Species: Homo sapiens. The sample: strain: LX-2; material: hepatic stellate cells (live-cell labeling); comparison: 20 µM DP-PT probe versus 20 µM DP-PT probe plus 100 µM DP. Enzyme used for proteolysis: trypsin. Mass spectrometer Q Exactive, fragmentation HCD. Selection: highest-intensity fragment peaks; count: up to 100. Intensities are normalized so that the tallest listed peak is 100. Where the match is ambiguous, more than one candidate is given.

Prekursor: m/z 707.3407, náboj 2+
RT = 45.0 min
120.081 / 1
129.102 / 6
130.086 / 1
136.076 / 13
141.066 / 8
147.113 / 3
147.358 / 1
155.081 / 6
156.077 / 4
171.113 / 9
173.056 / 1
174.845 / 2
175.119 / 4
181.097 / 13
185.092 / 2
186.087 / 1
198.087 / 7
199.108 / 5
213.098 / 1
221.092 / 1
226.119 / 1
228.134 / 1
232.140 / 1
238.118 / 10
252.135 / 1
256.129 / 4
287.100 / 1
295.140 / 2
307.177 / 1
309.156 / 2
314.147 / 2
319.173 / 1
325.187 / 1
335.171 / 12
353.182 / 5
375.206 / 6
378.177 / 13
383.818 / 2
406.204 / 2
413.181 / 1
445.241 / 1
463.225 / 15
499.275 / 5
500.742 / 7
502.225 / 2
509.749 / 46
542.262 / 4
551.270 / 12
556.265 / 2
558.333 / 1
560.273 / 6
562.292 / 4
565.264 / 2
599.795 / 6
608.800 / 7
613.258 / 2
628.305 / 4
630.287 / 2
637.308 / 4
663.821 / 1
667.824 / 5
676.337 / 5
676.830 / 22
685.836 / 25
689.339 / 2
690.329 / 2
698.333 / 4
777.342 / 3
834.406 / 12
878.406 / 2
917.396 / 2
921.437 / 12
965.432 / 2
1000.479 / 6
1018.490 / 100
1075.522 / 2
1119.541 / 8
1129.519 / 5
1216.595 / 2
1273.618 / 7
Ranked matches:
1. [Carbamyl]-PGPTPSGTNVGSSGR (high, 85%)
2. another sequence or form (very low, 15%)
Monoisotopic mass: 1412.6644 Da; Error: +1.7 ppm; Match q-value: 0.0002; Source protein: Protein transport protein Sec61 subunit beta (SEC61B, P60468); Order not shown by the fragments: G7-T8
Interpreted peaks: y11 (1018.490) | y11(2+) (509.749) | y5 (463.225) | b4-H2O (378.177) | int(PT-H2O) (181.097) | y12-H2O(2+) (551.270) | y10 (921.437) | y9 (834.406) | int(GPT-H2O) (238.118) | int(PT-CO) (171.113) | b1 (141.066) | y12 (1119.541) | y14 (1273.618) | b2 (198.087) | y11-H2O(2+) (500.742) | y13(2+) (608.800) | y12(2+) (560.273) | y11-H2O (1000.479) | int(GP) (155.081) | y13-H2O(2+) (599.795) | int(GPTP) (353.182) | y7 (676.337) | int(PT) (199.108) | y14-H2O(2+) (628.305) | precursor-H2O(2+) (698.333) | int(GPT) (256.129) | y1 (175.119) | y14(2+) (637.308) | y6 (562.292) | y4 (406.204) | b3 (295.140) | y13 (1216.595) | int(PS) (185.092) | y3 (319.173) | y2 (232.140)